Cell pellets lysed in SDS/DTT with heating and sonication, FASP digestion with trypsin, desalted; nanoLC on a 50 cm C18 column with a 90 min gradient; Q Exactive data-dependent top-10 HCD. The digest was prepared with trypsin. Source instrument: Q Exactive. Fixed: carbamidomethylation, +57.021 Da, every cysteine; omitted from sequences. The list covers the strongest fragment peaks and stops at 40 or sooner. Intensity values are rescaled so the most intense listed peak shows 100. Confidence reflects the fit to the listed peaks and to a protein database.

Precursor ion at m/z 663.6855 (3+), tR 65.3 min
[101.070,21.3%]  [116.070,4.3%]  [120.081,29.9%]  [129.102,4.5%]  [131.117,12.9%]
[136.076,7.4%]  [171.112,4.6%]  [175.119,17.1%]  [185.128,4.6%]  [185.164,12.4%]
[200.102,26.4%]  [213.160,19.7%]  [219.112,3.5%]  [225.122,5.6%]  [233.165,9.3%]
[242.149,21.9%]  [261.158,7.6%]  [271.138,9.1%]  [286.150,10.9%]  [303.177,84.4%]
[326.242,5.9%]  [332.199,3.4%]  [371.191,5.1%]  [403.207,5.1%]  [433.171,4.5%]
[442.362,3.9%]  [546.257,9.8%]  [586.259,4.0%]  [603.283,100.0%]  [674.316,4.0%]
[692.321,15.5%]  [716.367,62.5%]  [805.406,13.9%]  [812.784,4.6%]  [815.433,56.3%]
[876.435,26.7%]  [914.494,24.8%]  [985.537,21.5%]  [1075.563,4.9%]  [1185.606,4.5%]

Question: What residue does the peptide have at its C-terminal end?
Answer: R, arginine.

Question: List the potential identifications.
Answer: LQESSFIAQAVVLGQDQR
ID confidence: almost certain, 99%
Alternative assignments: none found

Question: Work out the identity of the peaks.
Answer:
* 175.119 = y1
* 303.177 = y2
* 546.257 = y4
* 603.283 = y5
* 716.367 = y6
* 815.433 = y7
* 914.494 = y8
* 985.537 = y9
* 242.149 = b2
* 371.191 = b3
* 692.321 = b6
* 805.406 = b7
* 876.435 = b8
* 286.150 = y2-17
* 586.259 = y5-17
* 225.122 = b2-17
* 674.316 = b6-18
* 171.112 = int. AV
* 185.128 = int. IA
* 185.164 = int. VL-28
* 200.102 = int. AQ
* 213.160 = int. VL
* 233.165 = int. FI-28
* 261.158 = int. FI
* 271.138 = int. AQA
* 101.070 = imm(Q)
* 120.081 = imm(F)

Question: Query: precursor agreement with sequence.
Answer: Error +1.0 ppm vs. calculated m/z 663.6848.